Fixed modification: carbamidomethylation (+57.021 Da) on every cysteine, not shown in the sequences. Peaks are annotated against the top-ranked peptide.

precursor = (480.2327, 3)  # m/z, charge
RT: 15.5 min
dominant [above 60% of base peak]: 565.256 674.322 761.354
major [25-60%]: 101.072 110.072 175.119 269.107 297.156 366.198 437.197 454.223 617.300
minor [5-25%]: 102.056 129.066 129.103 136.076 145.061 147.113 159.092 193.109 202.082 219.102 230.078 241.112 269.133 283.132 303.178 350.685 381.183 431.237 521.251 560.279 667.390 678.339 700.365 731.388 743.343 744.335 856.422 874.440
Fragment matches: 175.12 (y1 +R), 303.18 (y2 +Q), 431.24 (y3 +Q), 560.28 (y4 +E), 617.30 (y5 +G), 674.32 (y6 +G), 761.35 (y7 +S), 381.18 (y7++), 874.44 (y8 +L), 269.11 (b2 +HM), 437.20 (b4 +PA), 219.10 (b4++), 565.26 (b5 +Q), 283.13 (b5++), 678.34 (b6 +L), 743.34 (y7-H2O), 744.34 (y7-NH3), 856.42 (y8-H2O), 241.11 (a2), 145.06 (SG internal), 202.08 (SGG internal), 297.16 (PAQ internal), 101.07 (Q immonium), 102.06 (E immonium), 110.07 (H immonium)
Best candidate: HMPAQLSGGEQQR (99%)
PTMs: none
Error: -1.4 ppm
Measured neutral mass: 1437.676 Da
Residues whose order the peaks leave open: H1-M2, P3-A4

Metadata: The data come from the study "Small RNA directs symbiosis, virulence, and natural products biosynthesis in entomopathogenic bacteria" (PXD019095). Source species: Photorhabdus laumondii. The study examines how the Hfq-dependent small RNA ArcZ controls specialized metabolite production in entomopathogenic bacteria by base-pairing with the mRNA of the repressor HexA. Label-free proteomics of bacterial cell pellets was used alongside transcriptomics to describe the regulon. enzyme=trypsin. Tandem mass spectra were obtained on Q Exactive.